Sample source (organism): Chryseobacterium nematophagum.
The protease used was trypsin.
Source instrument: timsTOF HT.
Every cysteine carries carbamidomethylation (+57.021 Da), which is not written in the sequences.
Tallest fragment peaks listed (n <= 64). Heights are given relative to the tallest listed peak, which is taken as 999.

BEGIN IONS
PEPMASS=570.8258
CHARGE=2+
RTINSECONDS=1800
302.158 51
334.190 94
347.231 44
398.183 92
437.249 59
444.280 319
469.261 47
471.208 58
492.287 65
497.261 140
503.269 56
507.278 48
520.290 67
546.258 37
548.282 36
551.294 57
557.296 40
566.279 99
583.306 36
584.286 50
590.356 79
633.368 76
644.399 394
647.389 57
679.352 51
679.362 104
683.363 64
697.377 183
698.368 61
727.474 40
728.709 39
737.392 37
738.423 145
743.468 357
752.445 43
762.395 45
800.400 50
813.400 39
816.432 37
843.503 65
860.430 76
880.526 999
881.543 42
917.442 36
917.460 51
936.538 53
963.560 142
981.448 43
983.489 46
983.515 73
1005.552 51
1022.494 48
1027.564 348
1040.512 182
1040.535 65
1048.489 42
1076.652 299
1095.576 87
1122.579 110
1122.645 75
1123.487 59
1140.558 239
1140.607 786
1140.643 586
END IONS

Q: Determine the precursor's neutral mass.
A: 1139.637 Da = 2 × (m/z − 1.00728).

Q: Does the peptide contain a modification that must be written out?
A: Yes, record oxidation on M2.

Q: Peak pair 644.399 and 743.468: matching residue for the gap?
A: The peaks are 99.069 apart, matching valine (V) with residue mass 99.068.

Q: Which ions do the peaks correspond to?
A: 347.231 = y3 | 444.280 = y4 | 644.399 = y6 | 743.468 = y7 | 880.526 = y8 | 1027.564 = y9 | 398.183 = b3 | 497.261 = b4 | 584.286 = b5 | 697.377 = b6 | 963.560 = y9-CH4SO | 334.190 = b3-CH4SO | 520.290 = b5-CH4SO | 566.279 = b5-H2O | 679.362 = b6-H2O | 469.261 = a4 | 1140.643 = parent | 437.249 = int(HVSL)

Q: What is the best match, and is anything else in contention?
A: IM[Oxidation]HVSLPISK
Confidence: 0.99